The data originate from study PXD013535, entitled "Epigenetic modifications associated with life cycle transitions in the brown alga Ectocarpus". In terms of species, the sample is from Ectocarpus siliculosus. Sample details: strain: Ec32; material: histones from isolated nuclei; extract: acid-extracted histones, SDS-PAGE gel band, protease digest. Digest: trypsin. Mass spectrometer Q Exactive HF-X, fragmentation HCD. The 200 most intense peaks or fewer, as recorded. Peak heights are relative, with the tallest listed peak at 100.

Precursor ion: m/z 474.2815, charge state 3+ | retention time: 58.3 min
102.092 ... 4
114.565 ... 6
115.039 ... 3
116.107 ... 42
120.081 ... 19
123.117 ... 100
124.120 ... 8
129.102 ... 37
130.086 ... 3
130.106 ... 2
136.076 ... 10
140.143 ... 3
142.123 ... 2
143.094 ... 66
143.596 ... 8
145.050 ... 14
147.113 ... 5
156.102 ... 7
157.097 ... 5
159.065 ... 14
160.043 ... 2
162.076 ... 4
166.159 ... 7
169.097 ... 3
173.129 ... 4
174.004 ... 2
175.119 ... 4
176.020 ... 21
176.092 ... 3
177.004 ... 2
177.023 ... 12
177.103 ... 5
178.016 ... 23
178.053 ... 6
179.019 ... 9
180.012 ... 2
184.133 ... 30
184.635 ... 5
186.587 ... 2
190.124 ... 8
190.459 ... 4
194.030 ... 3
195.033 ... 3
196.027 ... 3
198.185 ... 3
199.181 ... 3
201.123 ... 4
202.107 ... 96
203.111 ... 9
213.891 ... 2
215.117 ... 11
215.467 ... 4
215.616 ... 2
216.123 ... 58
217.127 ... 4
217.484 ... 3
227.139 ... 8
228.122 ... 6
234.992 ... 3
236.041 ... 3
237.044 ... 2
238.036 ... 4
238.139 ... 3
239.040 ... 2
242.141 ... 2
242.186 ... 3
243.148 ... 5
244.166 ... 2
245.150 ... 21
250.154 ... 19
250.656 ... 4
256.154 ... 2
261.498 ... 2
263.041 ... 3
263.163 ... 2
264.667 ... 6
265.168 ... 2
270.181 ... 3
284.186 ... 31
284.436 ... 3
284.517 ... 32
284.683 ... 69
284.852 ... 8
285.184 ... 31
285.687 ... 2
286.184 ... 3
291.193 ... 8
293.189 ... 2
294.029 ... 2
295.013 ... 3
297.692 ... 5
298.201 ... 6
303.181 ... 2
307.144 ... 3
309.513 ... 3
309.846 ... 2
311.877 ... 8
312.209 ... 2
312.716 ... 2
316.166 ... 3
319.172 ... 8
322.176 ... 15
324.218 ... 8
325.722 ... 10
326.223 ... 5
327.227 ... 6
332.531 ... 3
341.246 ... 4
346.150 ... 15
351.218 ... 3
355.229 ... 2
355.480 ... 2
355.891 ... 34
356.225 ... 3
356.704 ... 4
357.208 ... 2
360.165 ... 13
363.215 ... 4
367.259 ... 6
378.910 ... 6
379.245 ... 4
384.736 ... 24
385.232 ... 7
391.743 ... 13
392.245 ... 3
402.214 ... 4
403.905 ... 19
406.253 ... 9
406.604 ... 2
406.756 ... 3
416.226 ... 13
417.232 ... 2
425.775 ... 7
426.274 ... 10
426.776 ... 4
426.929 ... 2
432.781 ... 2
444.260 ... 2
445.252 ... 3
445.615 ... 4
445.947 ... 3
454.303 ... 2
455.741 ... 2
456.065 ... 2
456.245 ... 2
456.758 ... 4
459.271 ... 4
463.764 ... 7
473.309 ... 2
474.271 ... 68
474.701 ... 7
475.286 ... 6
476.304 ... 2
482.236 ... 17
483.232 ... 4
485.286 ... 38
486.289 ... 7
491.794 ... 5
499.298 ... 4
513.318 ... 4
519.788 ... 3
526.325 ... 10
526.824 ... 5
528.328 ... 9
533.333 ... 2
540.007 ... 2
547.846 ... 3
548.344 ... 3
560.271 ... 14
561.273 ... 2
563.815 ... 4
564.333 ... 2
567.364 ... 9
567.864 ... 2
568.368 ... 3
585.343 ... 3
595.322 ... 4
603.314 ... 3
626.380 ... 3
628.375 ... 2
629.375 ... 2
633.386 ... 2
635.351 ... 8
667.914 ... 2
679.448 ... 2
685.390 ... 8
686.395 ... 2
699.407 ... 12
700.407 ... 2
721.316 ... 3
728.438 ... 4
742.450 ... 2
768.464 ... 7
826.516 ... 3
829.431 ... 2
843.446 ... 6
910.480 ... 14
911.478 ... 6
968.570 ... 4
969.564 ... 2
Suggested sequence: GVILKPAFIYGSR, very likely, 90%
Calculated monoisotopic mass: 1419.8238 Da | Mass error: -0.8 ppm | Matched intensity: 8% | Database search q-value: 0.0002 | Protein's organism: Ectocarpus siliculosus | Neutral mass: 1419.823 Da
Assigned peaks: 120.081 [imm(F)], 129.102 [a2], 130.106 [a2 13C], 136.076 [imm(Y)], 157.097 [b2], 175.119 [y1], 242.186 [a3], 270.181 [b3], 319.172 [y3], 455.741 [y8++], 456.245 [y8++ 13C], 482.236 [y4], 519.788 [y9++], 595.322 [y5], 679.448 [b7], 826.516 [b8], 910.480 [y8], 911.478 [y8 13C]